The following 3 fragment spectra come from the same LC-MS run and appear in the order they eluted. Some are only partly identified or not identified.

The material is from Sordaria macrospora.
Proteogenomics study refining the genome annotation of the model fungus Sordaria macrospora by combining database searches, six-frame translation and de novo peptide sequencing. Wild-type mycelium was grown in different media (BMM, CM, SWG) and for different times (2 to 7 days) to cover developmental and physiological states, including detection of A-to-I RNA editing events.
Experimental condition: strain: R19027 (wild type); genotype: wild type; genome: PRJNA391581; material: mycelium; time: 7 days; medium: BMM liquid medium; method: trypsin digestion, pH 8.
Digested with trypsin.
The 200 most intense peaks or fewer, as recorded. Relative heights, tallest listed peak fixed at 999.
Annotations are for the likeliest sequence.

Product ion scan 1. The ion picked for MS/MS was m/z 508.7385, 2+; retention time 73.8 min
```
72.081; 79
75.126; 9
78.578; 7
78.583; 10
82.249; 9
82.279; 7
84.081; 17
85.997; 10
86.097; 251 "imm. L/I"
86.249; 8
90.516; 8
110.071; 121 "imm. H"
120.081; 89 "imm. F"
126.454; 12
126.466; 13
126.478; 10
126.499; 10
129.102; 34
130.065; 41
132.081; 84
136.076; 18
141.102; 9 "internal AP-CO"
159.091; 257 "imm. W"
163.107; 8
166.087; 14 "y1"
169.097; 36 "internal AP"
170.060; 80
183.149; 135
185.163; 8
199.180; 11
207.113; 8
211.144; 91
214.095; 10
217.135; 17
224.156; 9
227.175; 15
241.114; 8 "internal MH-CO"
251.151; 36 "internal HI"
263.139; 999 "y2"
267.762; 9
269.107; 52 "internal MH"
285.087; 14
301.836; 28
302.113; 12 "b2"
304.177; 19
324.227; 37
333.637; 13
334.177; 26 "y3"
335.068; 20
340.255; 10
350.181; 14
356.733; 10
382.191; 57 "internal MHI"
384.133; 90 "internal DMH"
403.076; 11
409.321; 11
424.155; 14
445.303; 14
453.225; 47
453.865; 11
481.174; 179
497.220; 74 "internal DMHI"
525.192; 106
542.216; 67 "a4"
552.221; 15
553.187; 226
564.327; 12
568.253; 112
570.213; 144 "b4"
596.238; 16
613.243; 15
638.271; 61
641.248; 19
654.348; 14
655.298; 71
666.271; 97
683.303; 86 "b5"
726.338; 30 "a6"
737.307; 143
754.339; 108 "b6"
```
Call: WDMHIAPF - near certain
Modified residues: none | Calculated monoisotopic mass: 1015.4586 Da | Error: +3.8 ppm | Peptide ends: one end was not made by the enzyme | Order not shown by the fragments: W1-D2, M3-H4

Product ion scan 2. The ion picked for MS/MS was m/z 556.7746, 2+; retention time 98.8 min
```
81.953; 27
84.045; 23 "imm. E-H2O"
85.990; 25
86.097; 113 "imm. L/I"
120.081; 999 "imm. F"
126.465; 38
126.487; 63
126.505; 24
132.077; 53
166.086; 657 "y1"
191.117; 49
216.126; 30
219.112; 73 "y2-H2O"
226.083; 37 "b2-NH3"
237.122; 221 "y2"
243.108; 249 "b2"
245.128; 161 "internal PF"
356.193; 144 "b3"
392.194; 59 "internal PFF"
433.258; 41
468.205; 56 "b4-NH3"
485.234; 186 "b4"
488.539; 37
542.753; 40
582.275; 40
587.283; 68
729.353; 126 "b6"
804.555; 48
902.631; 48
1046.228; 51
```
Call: NQLEPFFAF - near certain
Modified residues: none | Calculated monoisotopic mass: 1111.5338 Da | Error: +0.7 ppm | Peptide ends: one end was not made by the enzyme | Order not shown by the fragments: N1-Q2, P5-F6

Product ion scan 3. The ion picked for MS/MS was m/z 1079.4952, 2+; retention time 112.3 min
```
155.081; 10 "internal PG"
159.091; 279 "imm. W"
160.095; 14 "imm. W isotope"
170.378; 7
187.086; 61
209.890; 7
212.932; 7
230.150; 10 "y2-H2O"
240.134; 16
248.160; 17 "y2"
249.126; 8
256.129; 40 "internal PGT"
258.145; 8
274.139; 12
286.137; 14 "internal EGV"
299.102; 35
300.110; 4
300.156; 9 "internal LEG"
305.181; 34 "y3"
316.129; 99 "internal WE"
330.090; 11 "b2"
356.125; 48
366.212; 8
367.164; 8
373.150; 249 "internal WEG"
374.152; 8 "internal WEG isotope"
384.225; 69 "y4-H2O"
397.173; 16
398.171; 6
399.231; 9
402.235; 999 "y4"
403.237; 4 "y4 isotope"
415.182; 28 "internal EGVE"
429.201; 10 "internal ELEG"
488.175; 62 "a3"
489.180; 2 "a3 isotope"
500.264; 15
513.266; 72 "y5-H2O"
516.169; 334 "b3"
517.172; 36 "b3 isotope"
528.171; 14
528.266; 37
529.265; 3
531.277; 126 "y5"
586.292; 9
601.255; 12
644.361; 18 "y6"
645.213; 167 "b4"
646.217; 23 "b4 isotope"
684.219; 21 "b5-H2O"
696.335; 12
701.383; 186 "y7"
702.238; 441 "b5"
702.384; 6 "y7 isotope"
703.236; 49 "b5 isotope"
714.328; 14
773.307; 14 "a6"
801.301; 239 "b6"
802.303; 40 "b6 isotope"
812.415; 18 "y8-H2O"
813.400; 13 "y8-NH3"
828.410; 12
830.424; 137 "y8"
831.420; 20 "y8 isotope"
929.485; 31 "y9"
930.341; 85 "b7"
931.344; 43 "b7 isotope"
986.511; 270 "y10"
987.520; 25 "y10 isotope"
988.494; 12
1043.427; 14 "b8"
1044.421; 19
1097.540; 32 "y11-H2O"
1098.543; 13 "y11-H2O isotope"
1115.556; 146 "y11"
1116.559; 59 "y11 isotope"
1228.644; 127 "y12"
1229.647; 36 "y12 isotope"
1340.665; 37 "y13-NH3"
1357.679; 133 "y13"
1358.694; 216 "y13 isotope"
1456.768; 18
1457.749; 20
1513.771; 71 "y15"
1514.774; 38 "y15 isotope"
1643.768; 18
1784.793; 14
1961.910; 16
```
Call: C(pyrocam)WWEGVELEGVEGLEPGTK - likely